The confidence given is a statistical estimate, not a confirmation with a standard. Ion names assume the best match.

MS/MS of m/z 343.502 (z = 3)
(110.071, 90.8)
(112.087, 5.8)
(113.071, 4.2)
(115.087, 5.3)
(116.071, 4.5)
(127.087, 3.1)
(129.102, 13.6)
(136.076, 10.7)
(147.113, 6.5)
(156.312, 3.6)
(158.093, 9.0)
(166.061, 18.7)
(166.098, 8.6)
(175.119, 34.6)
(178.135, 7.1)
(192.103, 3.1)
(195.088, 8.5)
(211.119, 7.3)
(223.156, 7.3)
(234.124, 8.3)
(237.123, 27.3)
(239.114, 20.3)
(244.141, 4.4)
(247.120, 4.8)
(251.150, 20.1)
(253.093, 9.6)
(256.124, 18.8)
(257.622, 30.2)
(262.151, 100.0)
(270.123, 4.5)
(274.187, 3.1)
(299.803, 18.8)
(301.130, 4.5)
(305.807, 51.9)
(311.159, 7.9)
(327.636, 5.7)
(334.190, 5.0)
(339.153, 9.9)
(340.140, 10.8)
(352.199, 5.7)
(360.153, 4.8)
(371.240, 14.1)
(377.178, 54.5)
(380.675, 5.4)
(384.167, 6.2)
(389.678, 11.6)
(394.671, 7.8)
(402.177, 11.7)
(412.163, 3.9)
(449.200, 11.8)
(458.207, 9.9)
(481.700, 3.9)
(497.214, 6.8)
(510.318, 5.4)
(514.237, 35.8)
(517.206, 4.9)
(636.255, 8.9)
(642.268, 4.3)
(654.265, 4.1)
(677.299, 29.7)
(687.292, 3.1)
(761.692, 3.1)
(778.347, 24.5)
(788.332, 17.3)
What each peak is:
110.071 Imm-H
112.087 Imm-R-NH3
136.076 Imm-Y
158.093 y1-NH3
175.119 y1
211.119 int(HT-CO)
223.156 a2
239.114 int(HT)
244.141 y2-H2O
251.150 b2
253.093 int(HD)
257.622 y4^2
262.151 y2
301.130 int(YH)
305.807 y7^3
334.190 b3-H2O
339.153 y5^2
352.199 b3
360.153 y3-NH3
377.178 y3
380.675 y6-H2O^2
384.167 int(HTY-H2O)
389.678 y6^2
402.177 int(HTY)
449.200 y7-H2O^2
458.207 y7^2
497.214 y4-NH3
514.237 y4
517.206 int(TYHD)
677.299 y5
778.347 y6
What it could be: {"LHTYHDSR": "confident, 99%"}
Chemical formula: C44H65N15O14
Theoretical neutral mass: 1027.4835 Da
Share of listed intensity explained: 70%
Cleavages seen: 7 of 7
Taxon: Homo sapiens
Precursor neutral mass: 1027.484 Da

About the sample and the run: Taxonomy: Homo sapiens. The sample: clinical group: histologically normal; time: adult; material: natural killer cells; extract: SDS-PAGE gel protein fractionation; method: gel fractionation, LTQ Orbitrap Elite; fraction: 14. Method used for fragmentation: HCD.